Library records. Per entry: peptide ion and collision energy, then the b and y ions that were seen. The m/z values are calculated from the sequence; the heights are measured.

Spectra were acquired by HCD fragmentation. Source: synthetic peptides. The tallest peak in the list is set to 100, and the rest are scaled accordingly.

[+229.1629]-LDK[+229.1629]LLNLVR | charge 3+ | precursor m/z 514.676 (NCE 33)
175.119  96 (y1)
274.187  1 (y2)
343.254  6 (b1)
387.271  2 (y3)
408.273  11 (b3^2+)
458.281  24 (b2)
464.815  26 (b4^2+)
501.314  6 (y4)
521.357  32 (b5^2+)
542.874  62 (y7^2+)
578.379  100 (b6^2+)
600.387  16 (y8^2+)
614.398  5 (y5)
634.921  93 (b7^2+)
684.455  56 (b8^2+)
727.482  3 (y6)

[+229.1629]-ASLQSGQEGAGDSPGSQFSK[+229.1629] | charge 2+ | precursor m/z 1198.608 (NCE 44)
301.207  64 (b1)
376.276  30 (y1)
388.239  100 (b2)
463.308  35 (y2)
501.323  44 (b3)
610.376  22 (y3)
629.382  42 (b4)
716.414  15 (b5)
738.435  6 (y4)
773.435  12 (b6)
825.467  7 (y5)
882.488  5 (y6)
901.494  11 (b7)
979.541  14 (y7)
1030.537  7 (b8)
1066.573  6 (y8)
1087.558  4 (b9)
1158.595  2 (b10)
1238.621  2 (y10)
1330.644  4 (b12)

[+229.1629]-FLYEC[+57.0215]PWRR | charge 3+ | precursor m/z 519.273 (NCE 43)
175.119  94 (y1)
259.153  3 (y3^2+)
307.680  10 (y4^2+)
331.220  3 (y2)
377.239  94 (b1)
387.695  21 (y5^2+)
490.323  100 (b2)
517.299  3 (y3)
533.748  2 (y7^2+)
590.290  6 (y8^2+)
614.352  6 (y4)
653.386  47 (b3)
774.383  2 (y5)
782.429  20 (b4)
942.459  2 (b5)

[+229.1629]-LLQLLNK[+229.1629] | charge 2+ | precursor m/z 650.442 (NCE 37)
343.254  100 (b1)
376.276  37 (y1)
456.338  66 (b2)
490.319  61 (y2)
584.397  88 (b3)
603.403  64 (y3)
697.481  56 (b4)
716.487  48 (y4)
810.565  34 (b5)
844.545  44 (y5)
924.608  16 (b6)
957.629  63 (y6)

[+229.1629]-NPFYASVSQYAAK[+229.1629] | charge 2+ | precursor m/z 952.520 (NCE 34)
344.213  100 (b1)
376.276  41 (y1)
441.266  9 (b2)
447.313  25 (y2)
518.350  22 (y3)
588.334  25 (b3)
681.413  19 (y4)
751.398  27 (b4)
780.917  4 (y12^2+)
809.472  7 (y5)
822.435  22 (b5)
896.504  41 (y6)
909.467  15 (b6)
995.572  10 (y7)
1008.535  12 (b7)
1082.604  25 (y8)
1095.567  8 (b8)
1153.641  23 (y9)
1223.626  6 (b9)
1316.705  13 (y10)
1386.689  6 (b10)
1457.726  5 (b11)
1463.773  5 (y11)
1528.763  5 (b12)
1560.826  26 (y12)

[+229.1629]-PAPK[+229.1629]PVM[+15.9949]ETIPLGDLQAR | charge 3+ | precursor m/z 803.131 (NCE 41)
175.119  37 (y1)
246.156  7 (y2)
327.223  3 (b1)
374.215  9 (y3)
398.260  52 (b2)
426.789  51 (b4^2+)
435.246  3 (y8^2+)
475.315  5 (b5^2+)
487.299  100 (y4)
495.313  5 (b3)
524.850  31 (b6^2+)
598.367  6 (b7^2+)
602.326  4 (y5)
659.347  9 (y6)
662.889  11 (b8^2+)
713.412  14 (b9^2+)
769.954  5 (b10^2+)
772.431  12 (y7)
869.484  86 (y8)
982.568  14 (y9)
1083.616  13 (y10)
1212.658  8 (y11)

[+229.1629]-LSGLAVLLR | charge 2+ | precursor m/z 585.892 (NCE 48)
175.119  100 (y1)
288.203  10 (y2)
343.254  20 (b1)
401.287  6 (y3)
430.286  9 (b2)
487.308  27 (b3)
500.355  3 (y4)
571.393  5 (y5)
600.392  49 (b4)
671.429  73 (b5)
684.477  1 (y6)
741.498  4 (y7)
770.497  22 (b6)
828.530  10 (y8)
883.581  3 (b7)

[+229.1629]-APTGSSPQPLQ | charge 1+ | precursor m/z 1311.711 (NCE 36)
147.076  32 (y1)
260.160  23 (y2)
301.207  100 (b1)
357.213  70 (y3)
398.260  11 (b2)
499.308  17 (b3)
556.329  28 (b4)
582.325  13 (y5)
643.361  65 (b5)
669.357  4 (y6)
730.393  69 (b6)
827.446  5 (b7)
955.505  59 (b8)
1011.511  11 (y10)
1165.641  7 (b10)